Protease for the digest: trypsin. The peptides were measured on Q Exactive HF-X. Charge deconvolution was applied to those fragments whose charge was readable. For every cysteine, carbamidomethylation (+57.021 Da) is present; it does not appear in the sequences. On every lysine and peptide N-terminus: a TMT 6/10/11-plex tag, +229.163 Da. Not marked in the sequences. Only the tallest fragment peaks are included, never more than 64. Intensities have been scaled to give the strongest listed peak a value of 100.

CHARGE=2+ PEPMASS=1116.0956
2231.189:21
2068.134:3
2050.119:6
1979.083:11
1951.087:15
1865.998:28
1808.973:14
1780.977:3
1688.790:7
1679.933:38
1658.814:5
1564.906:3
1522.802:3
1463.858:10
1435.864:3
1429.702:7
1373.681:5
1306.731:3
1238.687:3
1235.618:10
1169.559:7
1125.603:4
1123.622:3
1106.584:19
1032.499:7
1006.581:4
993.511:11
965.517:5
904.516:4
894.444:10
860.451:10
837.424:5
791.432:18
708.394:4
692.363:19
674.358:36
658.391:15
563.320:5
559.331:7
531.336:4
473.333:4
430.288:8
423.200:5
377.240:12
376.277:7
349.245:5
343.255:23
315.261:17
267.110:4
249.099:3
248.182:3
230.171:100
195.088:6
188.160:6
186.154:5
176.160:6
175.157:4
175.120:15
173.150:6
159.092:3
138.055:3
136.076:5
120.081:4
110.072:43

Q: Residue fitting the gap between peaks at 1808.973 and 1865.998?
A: The residue mass of glycine (G) is 57.021, which matches the gap of 57.025.

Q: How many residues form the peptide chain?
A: 16 amino acid residues.

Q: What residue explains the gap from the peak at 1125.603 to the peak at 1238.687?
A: For a gap of 113.084, the match is leucine or isoleucine (L/I), with residue mass 113.084.

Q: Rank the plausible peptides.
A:
  LSEDYGVLKTDEGIAY (99%)

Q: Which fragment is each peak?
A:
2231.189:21 prec
2068.134:3 ?
2050.119:6 b15
1979.083:11 b14
1951.087:15 a14
1865.998:28 b13
1808.973:14 b12
1780.977:3 a12
1688.790:7 ?
1679.933:38 b11
1658.814:5 ?
1564.906:3 b10
1522.802:3 ?
1463.858:10 b9
1435.864:3 a9
1429.702:7 ?
1373.681:5 ?
1306.731:3 ?
1238.687:3 y9
1235.618:10 ?
1169.559:7 ?
1125.603:4 y8
1123.622:3 ?
1106.584:19 ?
1032.499:7 ?
1006.581:4 ?
993.511:11 b7
965.517:5 a7
904.516:4 ?
894.444:10 b6
860.451:10 ?
837.424:5 b5
791.432:18 ?
708.394:4 ?
692.363:19 ?
674.358:36 b4
658.391:15 ?
563.320:5 ?
559.331:7 b3
531.336:4 a3
473.333:4 ?
430.288:8 b2
423.200:5 ?
377.240:12 ?
376.277:7 ?
349.245:5 ?
343.255:23 b1
315.261:17 a1
267.110:4 ?
249.099:3 ?
248.182:3 ?
230.171:100 cleaved tag
195.088:6 ?
188.160:6 ?
186.154:5 ?
176.160:6 ?
175.157:4 ?
175.120:15 ?
173.150:6 ?
159.092:3 ?
138.055:3 ?
136.076:5 imm Y
120.081:4 ?
110.072:43 ?

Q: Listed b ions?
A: b1, b2, b3, b4, b5, b6, b7, b9, b10, b11, b12, b13, b14 and b15.

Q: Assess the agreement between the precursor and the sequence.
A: The expected m/z is 1116.0960, making the error -0.4 ppm.